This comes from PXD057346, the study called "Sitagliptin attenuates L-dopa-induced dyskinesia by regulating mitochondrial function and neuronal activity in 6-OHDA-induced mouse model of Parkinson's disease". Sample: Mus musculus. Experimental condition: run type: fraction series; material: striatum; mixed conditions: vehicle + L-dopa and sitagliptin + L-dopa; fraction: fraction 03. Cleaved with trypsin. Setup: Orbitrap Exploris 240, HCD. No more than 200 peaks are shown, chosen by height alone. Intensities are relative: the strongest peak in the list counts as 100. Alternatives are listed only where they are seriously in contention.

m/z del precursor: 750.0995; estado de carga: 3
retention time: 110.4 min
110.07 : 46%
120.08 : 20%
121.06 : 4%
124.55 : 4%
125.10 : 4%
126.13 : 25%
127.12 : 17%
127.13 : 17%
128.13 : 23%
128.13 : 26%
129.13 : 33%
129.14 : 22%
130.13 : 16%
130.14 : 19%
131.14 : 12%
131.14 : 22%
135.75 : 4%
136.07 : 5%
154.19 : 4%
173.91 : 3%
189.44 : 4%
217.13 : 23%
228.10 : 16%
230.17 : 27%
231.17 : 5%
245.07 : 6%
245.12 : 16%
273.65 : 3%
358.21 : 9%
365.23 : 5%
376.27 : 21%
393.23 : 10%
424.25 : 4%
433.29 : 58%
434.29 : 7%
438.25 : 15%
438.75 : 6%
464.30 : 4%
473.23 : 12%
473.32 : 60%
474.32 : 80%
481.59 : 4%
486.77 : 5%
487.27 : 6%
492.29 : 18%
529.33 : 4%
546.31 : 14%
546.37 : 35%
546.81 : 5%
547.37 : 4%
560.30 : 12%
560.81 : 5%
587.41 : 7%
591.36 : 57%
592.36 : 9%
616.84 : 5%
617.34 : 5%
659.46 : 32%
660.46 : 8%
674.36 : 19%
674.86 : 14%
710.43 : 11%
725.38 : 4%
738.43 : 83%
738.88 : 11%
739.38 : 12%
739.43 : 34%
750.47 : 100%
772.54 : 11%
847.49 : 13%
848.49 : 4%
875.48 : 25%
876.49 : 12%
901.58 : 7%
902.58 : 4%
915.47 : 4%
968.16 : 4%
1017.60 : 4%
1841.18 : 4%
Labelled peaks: 376.27 (y1 +K[TMT6plex]); 433.29 (y2 +G); 546.37 (y3 +I); 659.46 (y4 +L); 772.54 (y5 +I); 901.58 (y6 +E); 393.23 (b1 +[TMT6plex]-Y); 492.29 (b2 +V); 591.36 (b3 +V); 738.43 (b4 +F); 875.48 (b5 +H); 438.25 (b5(2+)); 486.77 (b6(2+) +P); 560.30 (b7(2+) +F); 616.84 (b8(2+) +L); 674.36 (b9(2+) +D); 738.88 (b10(2+) +E); 365.23 (a1); 464.30 (a2); 710.43 (a4); 847.49 (a5); 217.13 (internal PF-CO); 245.07 (internal DE); 245.12 (internal PF); 358.21 (internal PFL); 473.23 (internal PFLD); 110.07 (imm(H)); 120.08 (imm(F)); 136.07 (imm(Y)); 230.17 (whole tag); 126.13 (reporter ion); 127.12 (reporter ion); 127.13 (reporter ion); 128.13 (reporter ion); 128.13 (reporter ion); 129.13 (reporter ion); 129.14 (reporter ion); 130.13 (reporter ion); 130.14 (reporter ion); 131.14 (reporter ion); 131.14 (reporter ion); 231.17 (whole tag+i); 434.29 (y2+i); 438.75 (b5(2+)+i); 547.37 (y3+i); 560.81 (b7(2+)+i); 592.36 (b3+i); 617.34 (b8(2+)+i); 660.46 (y4+i); 674.86 (b9(2+)+i); 739.38 (b10(2+)+i); 739.43 (b4+i); 848.49 (a5+i); 876.49 (b5+i); 902.58 (y6+i)
Top candidate: [TMT6plex]-YVVFHPFLDEILIGK[TMT6plex], probability 99%
PTMs: a TMT 6/10/11-plex tag on the N-terminus and a TMT 6/10/11-plex tag on K15
Formula: C105[13C]8H172N20[15N]2O25
Calculated mass: 2247.3073 Da
Precursor mass error: -13.6 ppm
Intensity explained: 74%
From protein: DNA-directed RNA polymerase III subunit RPC8 (Polr3h, Q9D2C6)
Taxon: Mus musculus
Order not fixed by the main ion series: none